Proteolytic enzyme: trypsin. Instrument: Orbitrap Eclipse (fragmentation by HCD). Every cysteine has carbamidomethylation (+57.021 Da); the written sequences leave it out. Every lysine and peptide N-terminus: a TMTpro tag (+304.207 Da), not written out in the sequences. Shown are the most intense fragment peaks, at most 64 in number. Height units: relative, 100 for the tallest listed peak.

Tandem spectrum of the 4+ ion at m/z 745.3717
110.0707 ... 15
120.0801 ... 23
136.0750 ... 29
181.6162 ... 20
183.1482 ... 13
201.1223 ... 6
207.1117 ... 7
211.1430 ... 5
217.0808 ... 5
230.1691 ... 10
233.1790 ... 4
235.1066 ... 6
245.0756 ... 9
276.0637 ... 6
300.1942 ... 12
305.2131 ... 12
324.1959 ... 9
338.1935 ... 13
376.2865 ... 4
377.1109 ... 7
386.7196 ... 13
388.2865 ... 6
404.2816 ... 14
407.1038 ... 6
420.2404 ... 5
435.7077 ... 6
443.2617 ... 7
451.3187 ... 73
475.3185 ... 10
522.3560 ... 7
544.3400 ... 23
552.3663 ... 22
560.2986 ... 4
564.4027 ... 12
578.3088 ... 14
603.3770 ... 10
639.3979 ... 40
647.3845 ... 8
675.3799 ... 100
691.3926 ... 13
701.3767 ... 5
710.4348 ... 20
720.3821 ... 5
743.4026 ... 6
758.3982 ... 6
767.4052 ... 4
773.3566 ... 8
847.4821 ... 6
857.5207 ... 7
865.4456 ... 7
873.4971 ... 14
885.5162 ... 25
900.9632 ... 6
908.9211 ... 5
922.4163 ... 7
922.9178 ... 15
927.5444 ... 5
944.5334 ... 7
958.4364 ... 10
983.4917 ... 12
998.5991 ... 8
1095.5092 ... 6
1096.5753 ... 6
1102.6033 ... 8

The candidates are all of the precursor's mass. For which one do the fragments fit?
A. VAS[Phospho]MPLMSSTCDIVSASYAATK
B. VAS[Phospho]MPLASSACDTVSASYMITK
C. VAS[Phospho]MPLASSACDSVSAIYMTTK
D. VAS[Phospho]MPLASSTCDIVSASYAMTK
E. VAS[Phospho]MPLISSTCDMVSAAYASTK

E fits best. Matching the b and y ions to the spectrum gives 9 for A, 6 for B, 6 for C, 6 for D and 12 for E.

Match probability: 99%
Peak labels:
mz,ion
451.3187,y_1
552.3663,y_2
639.3979,y_3
710.4348,y_4
873.4971,y_5
944.5334,y_6
1102.6033,y_8
404.2816,b_1
475.3185,b_2
773.3566,b_4
983.4917,b_6
1096.5753,b_7
544.3400,b_3-H3PO4
675.3799,b_4-H3PO4
885.5162,b_6-H3PO4
998.5991,b_7-H3PO4
376.2865,a_1
183.1482,int PL-CO
201.1223,int IS
207.1117,int AY-CO
211.1430,int PL
235.1066,int AY
276.0637,int CD
377.1109,int TCD
407.1038,int CDM
136.0750,imm. Y
305.2131,intact tag